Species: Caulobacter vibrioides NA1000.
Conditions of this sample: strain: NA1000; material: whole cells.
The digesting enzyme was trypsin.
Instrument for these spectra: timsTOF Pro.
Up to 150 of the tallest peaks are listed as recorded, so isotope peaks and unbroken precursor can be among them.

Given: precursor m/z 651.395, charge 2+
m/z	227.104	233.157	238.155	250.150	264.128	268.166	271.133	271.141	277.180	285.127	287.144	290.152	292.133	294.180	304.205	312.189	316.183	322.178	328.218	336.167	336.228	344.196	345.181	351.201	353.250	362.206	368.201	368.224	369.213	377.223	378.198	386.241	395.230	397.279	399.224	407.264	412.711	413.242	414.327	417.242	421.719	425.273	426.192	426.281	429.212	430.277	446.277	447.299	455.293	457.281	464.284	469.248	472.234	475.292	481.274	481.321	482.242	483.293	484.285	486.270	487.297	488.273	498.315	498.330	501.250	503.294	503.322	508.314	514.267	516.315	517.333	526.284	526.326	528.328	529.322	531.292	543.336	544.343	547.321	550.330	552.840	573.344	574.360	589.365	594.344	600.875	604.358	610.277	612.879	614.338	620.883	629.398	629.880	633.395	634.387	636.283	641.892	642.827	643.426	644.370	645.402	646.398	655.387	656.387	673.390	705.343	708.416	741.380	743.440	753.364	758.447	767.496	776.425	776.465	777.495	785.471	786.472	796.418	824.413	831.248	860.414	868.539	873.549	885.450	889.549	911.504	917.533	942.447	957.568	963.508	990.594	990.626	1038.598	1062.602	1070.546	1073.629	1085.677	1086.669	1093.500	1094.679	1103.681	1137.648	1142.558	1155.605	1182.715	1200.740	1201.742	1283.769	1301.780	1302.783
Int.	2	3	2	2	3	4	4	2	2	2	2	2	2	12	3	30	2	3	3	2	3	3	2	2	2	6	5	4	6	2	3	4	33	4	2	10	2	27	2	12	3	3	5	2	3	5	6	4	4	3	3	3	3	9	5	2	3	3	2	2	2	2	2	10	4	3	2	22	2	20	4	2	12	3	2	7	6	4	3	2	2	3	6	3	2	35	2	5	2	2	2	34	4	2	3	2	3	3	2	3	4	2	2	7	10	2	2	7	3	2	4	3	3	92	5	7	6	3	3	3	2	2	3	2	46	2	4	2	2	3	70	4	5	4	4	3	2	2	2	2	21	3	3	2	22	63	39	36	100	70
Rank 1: TPLTIFLVNGVK [very strong, 99%]
Mods: none | Elemental formula: C62H104N14O16 | Explained intensity: 67% | Bonds covered: 8 of 11 | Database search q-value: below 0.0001 | Source protein: RNA-binding protein Hfq (hfq, B8GW92) | Residues: 22-33 | Taxon: Caulobacter vibrioides | Neutral mass: 1300.775 Da | Residues whose order the peaks leave open: N9-K12
Identified fragments: int(VNG) 271.141, b3-H2O 294.180, b3 312.189, int(TIF-H2O) 344.196, int(TIF) 362.206, b4-H2O 395.230, b4 413.242, y4 417.242, int(PLTI) 425.273, int(LTIF) 475.292, y9-NH3²⁺ 487.297, a5 498.330, b5-H2O 508.314, y5 516.315, b5 526.326, y10-H2O²⁺ 543.336, y11²⁺ 600.875, y6 629.398, b6-H2O 655.387, b6 673.390, y7 776.465, y8 889.549, y9 990.594, b10-H2O 1038.598, y10-H2O 1085.677, y10 1103.681, b11-H2O 1137.648, y11-H2O 1182.715, y11 1200.740, y11 M+1 1201.742, precursor 1301.780, precursor M+1 1302.783